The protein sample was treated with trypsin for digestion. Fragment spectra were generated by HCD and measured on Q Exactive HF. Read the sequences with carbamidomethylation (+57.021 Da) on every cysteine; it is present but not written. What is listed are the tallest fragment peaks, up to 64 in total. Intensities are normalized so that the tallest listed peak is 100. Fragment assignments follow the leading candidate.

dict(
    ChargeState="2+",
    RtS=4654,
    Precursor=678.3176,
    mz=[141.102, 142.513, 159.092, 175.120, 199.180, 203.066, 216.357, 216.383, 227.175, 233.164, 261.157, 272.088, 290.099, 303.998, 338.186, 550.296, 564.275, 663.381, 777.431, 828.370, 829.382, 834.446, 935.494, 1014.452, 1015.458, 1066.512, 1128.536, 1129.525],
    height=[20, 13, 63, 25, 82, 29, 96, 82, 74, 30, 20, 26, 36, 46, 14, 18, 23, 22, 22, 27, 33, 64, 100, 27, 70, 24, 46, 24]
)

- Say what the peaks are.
  y1 175.12
y4 550.30
y5 663.38
y6 777.43
y7 834.45
y8 935.49
b2 203.07
b3 290.10
b3-18 272.09

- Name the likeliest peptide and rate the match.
  #1 SDSMTGNLDFLR: very high, 99%

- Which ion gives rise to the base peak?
  The peak at m/z 935.494 belongs to y8, i.e. the last 8 residues (TGNLDFLR), charge 1+.

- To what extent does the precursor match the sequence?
  theoretical_mz=678.3166; error=+1.4 ppm.